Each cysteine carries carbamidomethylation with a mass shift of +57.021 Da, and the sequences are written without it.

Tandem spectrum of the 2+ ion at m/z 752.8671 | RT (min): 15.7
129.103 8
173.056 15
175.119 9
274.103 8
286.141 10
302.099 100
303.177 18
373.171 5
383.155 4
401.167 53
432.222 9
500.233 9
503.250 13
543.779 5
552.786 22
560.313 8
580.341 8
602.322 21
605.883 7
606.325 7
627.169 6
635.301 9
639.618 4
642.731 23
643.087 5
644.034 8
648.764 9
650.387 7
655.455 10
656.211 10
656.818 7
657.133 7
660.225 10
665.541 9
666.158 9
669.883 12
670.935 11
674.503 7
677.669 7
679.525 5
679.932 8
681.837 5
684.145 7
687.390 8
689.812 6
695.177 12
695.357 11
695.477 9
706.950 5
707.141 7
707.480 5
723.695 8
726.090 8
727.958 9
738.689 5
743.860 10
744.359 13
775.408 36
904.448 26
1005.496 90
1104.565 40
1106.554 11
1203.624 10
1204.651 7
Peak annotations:
* 175.119 = y1
* 303.177 = y2
* 432.222 = y3
* 560.313 = y4
* 775.408 = y6
* 904.448 = y7
* 1005.496 = y8
* 503.250 = y8++
* 1104.565 = y9
* 552.786 = y9++
* 1203.624 = y10
* 602.322 = y10++
* 695.357 = y12++
* 173.056 = b2
* 302.099 = b3
* 401.167 = b4
* 500.233 = b5
* 543.779 = y9-H2O++
* 383.155 = b4-H2O
* 274.103 = a3
* 373.171 = a4
* 743.860 = prec-H2O++
* 744.359 = prec-NH3++
* 286.141 = internal GEV
Ranked matches: {"N[Deamidated]GEVVTESQKEQR": 0.99}
Calculated mass: 1503.7165 Da
Share of listed intensity explained: 63%
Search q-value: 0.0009
Protein: Peripherin (PRPH, P41219)
Organism: Homo sapiens
Order taken from the database: S8-Q9

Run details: Organisms in this study: Homo sapiens and Mus musculus. The sample: strain: hiPSC-derived induced neurons; material: induced neurons; time: 3 weeks; extract: postsynaptic density fraction. The peptides result from digestion with trypsin. Measured on Q Exactive (HCD).